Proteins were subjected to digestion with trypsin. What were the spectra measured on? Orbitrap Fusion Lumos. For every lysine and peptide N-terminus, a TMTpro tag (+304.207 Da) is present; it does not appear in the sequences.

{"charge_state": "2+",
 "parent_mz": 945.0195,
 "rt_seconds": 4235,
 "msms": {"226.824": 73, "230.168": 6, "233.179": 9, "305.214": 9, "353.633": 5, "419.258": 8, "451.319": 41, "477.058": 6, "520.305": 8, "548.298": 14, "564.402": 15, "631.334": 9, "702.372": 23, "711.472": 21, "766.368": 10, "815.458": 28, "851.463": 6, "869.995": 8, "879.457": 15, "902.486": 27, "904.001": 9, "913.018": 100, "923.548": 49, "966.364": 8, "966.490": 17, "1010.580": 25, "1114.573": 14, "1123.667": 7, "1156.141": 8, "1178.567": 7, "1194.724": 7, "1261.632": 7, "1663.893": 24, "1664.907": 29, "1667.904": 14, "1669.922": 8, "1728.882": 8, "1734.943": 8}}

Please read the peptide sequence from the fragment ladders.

The precursor ion (m/z 945.0195, charge 2+) has a neutral mass of 1888.024 Da.

y series, read from the C-terminus, starting from water plus a proton (19.018):
y1 451.319: +432.301 = K(+304.21)
y2 564.402: +113.083 = L/I
y3 711.472: +147.070 = F
y5 923.548: +212.076 = a gap that fits D + P (order open)
y6 1010.580: +87.032 = S
y7 1123.667: +113.087 = L/I
Step from the final y ion to the whole peptide (MH+): 765.36 = unidentified residues

b series, read from the N-terminus, beginning at a proton (1.007):
b1 419.258: +418.251 = N with the terminal +304.21
b2 548.298: +129.040 = E
b4 766.368: +218.070 = a gap that fits A + M(+15.99), or M + S (order open)
b5 879.457: +113.089 = L/I
b6 966.490: +87.033 = S
b8 1178.567: +212.077 = a gap that fits D + P (order open)
From: last b ion; to: whole peptide (MH+ - H2O); difference: 692.45 = unidentified residues

Putting the steps together: NE[gap 218.070]LS[gap 212.077]FLK. This is not a full sequence. L stands for leucine or isoleucine, which have the same mass.

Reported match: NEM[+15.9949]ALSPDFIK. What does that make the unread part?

218.070 = M[+15.9949]A (calculated 218.073)
212.077 = PD (calculated 212.080)
The peptide's calculated mass is 1888.026 Da.

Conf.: very strong
Peaks accounted for: 451.319 (y1), 564.402 (y2), 711.472 (y3), 923.548 (y5), 1010.580 (y6), 1123.667 (y7), 419.258 (b1), 548.298 (b2), 766.368 (b4), 879.457 (b5), 966.490 (b6), 1178.567 (b8), 631.334 (b3-CH4SO), 702.372 (b4-CH4SO), 815.458 (b5-CH4SO), 902.486 (b6-CH4SO), 1114.573 (b8-CH4SO), 1261.632 (b9-CH4SO), 520.305 (a2), 851.463 (a5), 913.018 (precursor-CH4SO++), 305.214 (whole tag)